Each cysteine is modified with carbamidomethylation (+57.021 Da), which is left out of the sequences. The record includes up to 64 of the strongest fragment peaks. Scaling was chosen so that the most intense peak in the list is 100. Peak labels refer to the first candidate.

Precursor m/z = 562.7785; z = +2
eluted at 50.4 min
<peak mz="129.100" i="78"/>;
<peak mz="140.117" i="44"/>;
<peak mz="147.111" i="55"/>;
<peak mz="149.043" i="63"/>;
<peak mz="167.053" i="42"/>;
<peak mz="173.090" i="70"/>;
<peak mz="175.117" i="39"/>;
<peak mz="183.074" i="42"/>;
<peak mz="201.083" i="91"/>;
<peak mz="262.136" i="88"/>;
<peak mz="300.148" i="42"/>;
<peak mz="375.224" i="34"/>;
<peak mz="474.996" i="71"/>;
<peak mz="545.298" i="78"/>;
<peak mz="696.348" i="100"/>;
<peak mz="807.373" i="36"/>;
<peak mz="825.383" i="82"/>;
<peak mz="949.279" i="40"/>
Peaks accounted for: 147.111 [y(1)]; 262.136 [y(2)]; 375.224 [y(3)]; 696.348 [y(6)]; 825.383 [y(7)]; 201.083 [b(2)]; 300.148 [b(3)]; 129.100 [y(1)-H2O]; 807.373 [y(7)-H2O]; 183.074 [b(2)-H2O]; 173.090 [a(2)]
Suggested sequence: EAVEGTYIDK, probability 99%
Modified residues: none | Precursor mass error: +2.4 ppm | Explained intensity: 66% | Bonds covered: 6 of 9 | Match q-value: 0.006 | Neutral mass: 1123.542 Da | Residues whose order the peaks leave open: E1-A2, G5-Y7

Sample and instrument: The proteins were cleaved with trypsin. Acquired on Orbitrap Exploris 480 with HCD.